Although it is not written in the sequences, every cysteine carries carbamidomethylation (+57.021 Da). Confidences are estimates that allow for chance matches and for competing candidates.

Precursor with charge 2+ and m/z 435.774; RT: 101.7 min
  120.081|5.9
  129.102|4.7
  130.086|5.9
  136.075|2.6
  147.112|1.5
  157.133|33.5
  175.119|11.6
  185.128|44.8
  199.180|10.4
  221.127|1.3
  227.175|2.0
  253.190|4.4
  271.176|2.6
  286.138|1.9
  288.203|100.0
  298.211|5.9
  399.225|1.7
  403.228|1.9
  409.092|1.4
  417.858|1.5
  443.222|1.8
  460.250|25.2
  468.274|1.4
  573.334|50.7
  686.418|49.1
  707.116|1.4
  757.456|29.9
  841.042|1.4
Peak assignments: [(157.133, "a2"), (175.119, "y1"), (185.128, "b2"), (199.180, "internal II-CO"), (227.175, "internal II"), (271.176, "y2-NH3"), (286.138, "internal IGD"), (288.203, "y2"), (298.211, "b3"), (399.225, "internal IIGD"), (403.228, "y3"), (443.222, "y4-NH3"), (460.250, "y4"), (573.334, "y5"), (686.418, "y6"), (757.456, "y7")]
Match: IAIIGDIR (0.99)
Formula: C39H71N11O11
Calculated mass: 869.5335 Da
Intensity explained: 92%
Bonds covered: 7 of 7
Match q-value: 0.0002
Source protein: Aspartate carbamoyltransferase (pyrB, B9L8G4)
Position in protein: 151-158
Observed mass: 869.533 Da
Residues the ladder does not order: none

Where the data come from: Sample organism: Nautilia sp. PV-1. Sample conditions: strain: PV-1; material: cells; genome: NZ_CP026530. Proteins were subjected to digestion with trypsin. MS/MS acquired on Q Exactive HF.